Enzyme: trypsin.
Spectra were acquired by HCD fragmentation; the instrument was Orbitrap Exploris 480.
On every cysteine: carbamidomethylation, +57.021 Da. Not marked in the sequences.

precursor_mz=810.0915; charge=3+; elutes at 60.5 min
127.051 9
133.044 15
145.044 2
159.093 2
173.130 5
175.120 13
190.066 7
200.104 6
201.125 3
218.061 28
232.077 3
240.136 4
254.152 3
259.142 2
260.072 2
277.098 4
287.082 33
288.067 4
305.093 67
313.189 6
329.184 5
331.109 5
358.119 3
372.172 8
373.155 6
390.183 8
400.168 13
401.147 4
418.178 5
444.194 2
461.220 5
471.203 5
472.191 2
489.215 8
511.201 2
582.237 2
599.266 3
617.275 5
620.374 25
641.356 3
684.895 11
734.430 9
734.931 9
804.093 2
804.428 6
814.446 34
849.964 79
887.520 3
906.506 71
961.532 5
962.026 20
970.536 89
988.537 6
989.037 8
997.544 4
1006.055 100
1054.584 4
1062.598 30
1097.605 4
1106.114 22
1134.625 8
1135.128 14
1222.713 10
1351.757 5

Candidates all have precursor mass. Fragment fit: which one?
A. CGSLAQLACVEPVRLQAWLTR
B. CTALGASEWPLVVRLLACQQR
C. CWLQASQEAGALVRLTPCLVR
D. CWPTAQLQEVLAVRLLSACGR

CGSLAQLACVEPVRLQAWLTR (A).

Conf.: secure
Peak identities: 175.12 is y1+ | 887.52 is y7+ | 620.37 is y10++ | 684.90 is y11++ | 734.43 is y12++ | 814.45 is y13++ | 849.96 is y14++ | 906.51 is y15++ | 970.54 is y16++ | 1006.06 is y17++ | 1062.60 is y18++ | 1106.11 is y19++ | 1134.63 is y20++ | 218.06 is b2+ | 305.09 is b3+ | 418.18 is b4+ | 489.22 is b5+ | 617.28 is b6+ | 259.14 is y2-NH3+ | 1222.71 is y10-NH3+ | 1351.76 is y11-NH3+ | 961.53 is y16-H2O++ | 962.03 is y16-NH3++ | 997.54 is y17-NH3++ | 1097.61 is y19-NH3++ | 287.08 is b3-H2O+ | 400.17 is b4-H2O+ | 471.20 is b5-H2O+ | 599.27 is b6-H2O+ | 133.04 is a1+ | 190.07 is a2+ | 277.10 is a3+ | 390.18 is a4+ | 461.22 is a5+ | 804.09 is prec-H2O+++ | 804.43 is prec-NH3+++ | 173.13 is SL-CO internal | 200.10 is AQ internal | 201.13 is SL internal | 232.08 is AC internal | 313.19 is LAQ internal | 329.18 is GSLA internal | 159.09 is imm W | 734.93 is y12++ isotope | 1135.13 is y20++ isotope